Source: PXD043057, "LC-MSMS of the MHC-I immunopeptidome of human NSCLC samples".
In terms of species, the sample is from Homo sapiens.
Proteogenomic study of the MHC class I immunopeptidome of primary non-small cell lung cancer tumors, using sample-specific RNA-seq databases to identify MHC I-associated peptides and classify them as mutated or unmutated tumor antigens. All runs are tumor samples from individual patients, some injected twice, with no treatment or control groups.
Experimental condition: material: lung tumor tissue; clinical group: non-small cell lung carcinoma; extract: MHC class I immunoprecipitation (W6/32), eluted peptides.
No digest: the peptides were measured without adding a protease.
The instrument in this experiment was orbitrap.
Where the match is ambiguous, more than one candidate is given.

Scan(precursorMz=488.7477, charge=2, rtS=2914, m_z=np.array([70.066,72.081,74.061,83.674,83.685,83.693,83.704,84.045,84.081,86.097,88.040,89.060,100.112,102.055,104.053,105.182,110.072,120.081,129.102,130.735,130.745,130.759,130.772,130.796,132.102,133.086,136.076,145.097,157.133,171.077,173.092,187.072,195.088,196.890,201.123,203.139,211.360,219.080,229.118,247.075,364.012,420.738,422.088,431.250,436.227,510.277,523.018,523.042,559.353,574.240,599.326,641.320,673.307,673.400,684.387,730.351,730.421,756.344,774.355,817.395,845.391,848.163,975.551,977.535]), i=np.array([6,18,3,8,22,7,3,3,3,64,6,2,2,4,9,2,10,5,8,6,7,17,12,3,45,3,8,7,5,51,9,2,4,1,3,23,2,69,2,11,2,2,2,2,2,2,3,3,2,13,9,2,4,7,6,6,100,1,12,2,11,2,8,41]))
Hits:
  DMGNRVTAL (prob. 99%)
Error: +0.1 ppm
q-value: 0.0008
Protein's organism: Homo sapiens
Residues whose order the peaks leave open: D1-M2
Fragment ions: V immonium at 72.081 | T immonium at 74.061 | L/I immonium at 86.097 | a1 at 88.040 | M immonium at 104.053 | y1 at 132.102 | int(TA-CO) at 145.097 | int(TA) at 173.092 | int(VT) at 201.123 | y2 at 203.139 | a2 at 219.080 | b2 at 247.075 | y5 at 559.353 | b5 at 574.240 | b6 at 673.307 | y6 at 673.400 | y7 at 730.421 | b7-H2O at 756.344 | b7 at 774.355 | a8 at 817.395 | b8 at 845.391